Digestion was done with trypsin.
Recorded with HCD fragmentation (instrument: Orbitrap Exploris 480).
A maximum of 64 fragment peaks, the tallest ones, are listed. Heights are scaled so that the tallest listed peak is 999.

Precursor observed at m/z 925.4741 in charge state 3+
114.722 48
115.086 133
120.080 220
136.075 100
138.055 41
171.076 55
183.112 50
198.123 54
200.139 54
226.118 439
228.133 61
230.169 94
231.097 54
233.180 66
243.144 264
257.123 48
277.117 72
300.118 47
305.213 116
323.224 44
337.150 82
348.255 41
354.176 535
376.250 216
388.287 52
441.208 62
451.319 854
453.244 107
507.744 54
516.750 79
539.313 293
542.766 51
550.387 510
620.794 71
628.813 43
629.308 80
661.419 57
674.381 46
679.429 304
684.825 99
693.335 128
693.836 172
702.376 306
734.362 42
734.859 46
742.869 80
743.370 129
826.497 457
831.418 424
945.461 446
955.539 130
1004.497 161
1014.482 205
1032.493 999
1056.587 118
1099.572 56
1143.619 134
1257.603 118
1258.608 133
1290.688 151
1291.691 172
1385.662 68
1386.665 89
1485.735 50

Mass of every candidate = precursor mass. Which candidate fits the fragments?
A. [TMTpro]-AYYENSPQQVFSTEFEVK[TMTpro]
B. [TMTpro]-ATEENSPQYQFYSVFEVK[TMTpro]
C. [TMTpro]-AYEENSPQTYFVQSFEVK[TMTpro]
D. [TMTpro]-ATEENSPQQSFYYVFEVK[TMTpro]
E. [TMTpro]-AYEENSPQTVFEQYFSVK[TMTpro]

Answer: A
b and y ions matched in the spectrum: 16 for A, 5 for B, 6 for C, 5 for D and 4 for E.

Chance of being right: 99%
Ions assigned:
451.319: y1
550.387: y2
679.429: y3
826.497: y4
955.539: y5
1056.587: y6
1143.619: y7
1290.688: y8
376.250: b1
539.313: b2
702.376: b3
831.418: b4
945.461: b5
1032.493: b6
1257.603: b8
1385.662: b9
661.419: y3-H2O
1014.482: b6-H2O
348.255: a1
674.381: a3
1004.497: a6
198.123: int. PQ-CO
200.139: int. QV-CO
226.118: int. PQ
228.133: int. QV
231.097: int. TE
257.123: int. QQ
277.117: int. EF
354.176: int. PQQ
441.208: int. SPQQ
453.244: int. PQQV
120.080: imm F
136.075: imm Y
305.213: whole tag
1258.608: b8 iso1
1291.691: y8 iso1
1386.665: b9 iso1